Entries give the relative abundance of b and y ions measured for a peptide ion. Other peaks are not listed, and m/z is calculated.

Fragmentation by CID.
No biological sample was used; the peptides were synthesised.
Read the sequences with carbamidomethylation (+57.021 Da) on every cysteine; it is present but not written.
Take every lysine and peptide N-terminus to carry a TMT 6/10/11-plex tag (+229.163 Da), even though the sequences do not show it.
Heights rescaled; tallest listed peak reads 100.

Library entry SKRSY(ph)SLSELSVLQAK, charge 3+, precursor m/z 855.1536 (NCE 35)
288.1894 2 y3^2
317.2022 1 b1
344.7314 4 y4^2
376.2757 52 y1
394.2656 7 y5^2
415.7843 5 b3^2
437.7816 2 y6^2
447.3128 43 y2
459.3003 2 b4^2
575.3714 52 y3
580.8151 3 b5^2
602.3610 3 y9^2
624.3311 4 b6^2
658.9030 5 y10^2
674.4601 7 b2
680.8732 19 b7^2
688.4555 75 y4
702.4190 5 y11^2
724.3892 11 b8^2
787.5239 25 y5
788.9105 50 b9^2
823.9338 100 y12^2
830.5612 16 b3
845.4525 55 b10^2
867.4498 5 y13^2
874.5559 36 y6
888.9685 26 b11^2
917.5933 4 b4
938.5027 44 b12^2
945.5004 15 y14^2
987.6400 21 y7
995.0447 52 b13^2
1059.0740 79 b14^2
1094.5927 44 b15^2
1116.6826 11 y8
1124.1294 6 y15^2
1160.6229 5 b5
1203.7146 48 y9
1316.7987 7 y10
1360.7390 2 b7
1689.8977 1 b10

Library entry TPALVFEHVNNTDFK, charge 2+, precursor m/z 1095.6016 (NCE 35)
331.2179 9 b1
376.2757 11 y1
499.3078 23 b3
523.3442 100 y2
602.3196 1 y8^2
612.3918 52 b4
638.3711 14 y3
669.3744 2 b10^2
711.4603 46 b5
726.3959 2 b11^2
739.4188 10 y4
740.3751 6 y10^2
789.9093 3 y11^2
834.4332 6 b13^2
846.4514 5 y12^2
853.4617 20 y5
858.5287 28 b6
881.9699 2 y13^2
907.9673 3 b14^2
930.4963 96 y14^2
967.5046 74 y6
987.5712 64 b7
1066.5730 38 y7
1124.6301 36 b8
1203.6320 72 y8
1223.6986 29 b9
1332.6746 23 y9
1337.7415 18 b10
1451.7844 6 b11
1479.7429 48 y10
1552.8322 2 b12
1578.8114 25 y11
1667.8590 59 b13
1691.8954 8 y12
1762.9325 3 y13
1814.9275 8 b14
1859.9854 31 y14

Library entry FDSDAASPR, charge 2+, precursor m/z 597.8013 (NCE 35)
175.1190 3 y1
272.1717 4 y2
359.2037 3 y3
377.2386 5 b1
430.2408 3 y4
492.2656 42 b2
501.2780 100 y5
579.2976 6 b3
616.3049 2 y6
694.3245 91 b4
703.3369 30 y7
765.3616 7 b5
818.3639 8 y8
836.3987 11 b6
923.4308 18 b7
1020.4836 8 b8

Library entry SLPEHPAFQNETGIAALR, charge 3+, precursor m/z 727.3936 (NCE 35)
288.2030 3 y2
317.2022 4 b1
359.2401 4 y3
397.2239 31 b5^2
415.7402 1 y8^2
430.2773 19 y4
445.7503 10 b6^2
472.7616 4 y9^2
481.2689 26 b7^2
527.3391 1 b3
536.7909 1 y10^2
543.3613 3 y5
554.8030 20 b8^2
600.3828 10 y6
610.3251 3 y11^2
618.8323 18 b9^2
645.8437 5 y12^2
656.3817 30 b4
675.8538 7 b10^2
694.3701 100 y13^2
701.4304 21 y7
740.3751 9 b11^2
762.8995 3 y14^2
790.8990 3 b12^2
793.4406 73 b5
819.4097 6 b13^2
830.4730 13 y8
875.9472 9 y16^2
890.4933 1 b6
911.4703 7 b15^2
944.5160 22 y9
946.9888 6 b16^2
961.5305 1 b7
1003.5309 1 b17^2
1072.5746 13 y10
1108.5989 2 b8
1219.6429 15 y11
1290.6801 3 y12
1387.7328 6 y13

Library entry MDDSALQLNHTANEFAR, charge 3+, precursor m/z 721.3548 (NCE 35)
354.1772 3 y6^2
361.2107 2 b1
393.2245 20 y3
473.2305 18 y8^2
476.2376 20 b2
522.2671 18 y4
530.2520 7 y9^2
586.7940 11 y10^2
591.2646 46 b3
636.3100 18 y5
650.8233 5 y11^2
678.2966 64 b4
707.3471 90 y6
728.3586 10 b11^2
742.8839 2 y13^2
749.3337 100 b5
763.8772 23 b12^2
786.3999 26 y14^2
808.3948 84 y7
820.8986 18 b13^2
843.9133 15 y15^2
862.4178 38 b6
885.4199 16 b14^2
901.4268 5 y16^2
945.4537 41 y8
958.9542 21 b15^2
990.4764 39 b7
994.4727 21 b16^2
1059.4966 31 y9
1103.5604 18 b8
1172.5807 15 y10
1217.6034 20 b9

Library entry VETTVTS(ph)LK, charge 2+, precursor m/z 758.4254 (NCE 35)
329.2386 16 b1
376.2757 84 y1
458.2812 26 b2
489.3598 100 y2
559.3289 20 b3
594.3098 4 y8^2
656.3582 8 y3
660.3766 93 b4
856.4742 6 y5
860.4927 18 b6
957.5219 10 y6
1027.4910 2 b7
1058.5696 26 y7
1140.5751 18 b8
1187.6122 4 y8

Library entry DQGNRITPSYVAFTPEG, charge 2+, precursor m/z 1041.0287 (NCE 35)
302.1347 4 y3
345.1971 7 b1
403.1823 3 y4
473.2557 1 b2
599.8225 5 b9^2
644.3201 1 b4
681.3542 21 b10^2
730.8884 27 b11^2
766.4069 91 b12^2
800.4212 4 b5
839.9412 82 b13^2
868.9338 52 y16^2
883.4196 1 y8
890.4650 100 b14^2
913.5053 4 b6
938.9914 2 b15^2
970.4517 4 y9
1003.5127 23 b16^2
1014.5530 13 b7
1067.5044 2 y10
1198.6378 2 b9
1361.7010 6 b10
1460.7695 11 b11
1531.8066 10 b12
1608.8016 2 y15
1678.8750 10 b13
1736.8602 7 y16
1779.9227 13 b14